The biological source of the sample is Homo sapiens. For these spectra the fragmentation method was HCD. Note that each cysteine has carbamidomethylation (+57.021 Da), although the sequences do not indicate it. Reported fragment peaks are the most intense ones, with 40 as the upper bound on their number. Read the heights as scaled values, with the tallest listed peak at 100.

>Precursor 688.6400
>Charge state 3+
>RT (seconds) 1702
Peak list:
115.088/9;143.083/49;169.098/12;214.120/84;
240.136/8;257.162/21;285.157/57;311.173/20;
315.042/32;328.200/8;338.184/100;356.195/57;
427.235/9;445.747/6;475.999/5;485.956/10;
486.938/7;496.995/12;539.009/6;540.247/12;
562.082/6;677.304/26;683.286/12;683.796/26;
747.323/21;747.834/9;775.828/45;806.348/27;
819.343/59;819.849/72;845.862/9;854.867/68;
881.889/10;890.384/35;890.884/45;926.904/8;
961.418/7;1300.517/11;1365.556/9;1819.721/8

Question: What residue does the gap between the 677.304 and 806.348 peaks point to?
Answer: The gap comes to 129.044. The residue that fits is glutamate (E), residue mass 129.043.

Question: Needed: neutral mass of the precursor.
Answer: Result 2062.898 Da; calc: (m/z − 1.00728) × 3.

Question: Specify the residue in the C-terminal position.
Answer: That is arginine (R).

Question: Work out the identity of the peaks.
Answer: 338.18: y2 | 214.12: b3 | 819.85: y16 2+ M+1 | 854.87: y17 2+ | 819.34: y16 2+ | 285.16: b4 | 356.20: b5 | 143.08: b2 | 890.88: y18 2+ M+1 | 775.83: y15 2+ | 890.38: y18 2+ | 806.35: y6 | 677.30: y5 | 747.32: y14 2+ | 257.16: a4 | 540.25: y4 | 683.29: y12 2+ | 115.09: a2 | 845.86: y17-H2O 2+ | 427.24: b6 | 1365.56: y12 | 328.20: a5 | 961.42: y20 2+

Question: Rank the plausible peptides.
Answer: AAAAAASGGAGSDNSVEHSDYR
Certainty: 0.99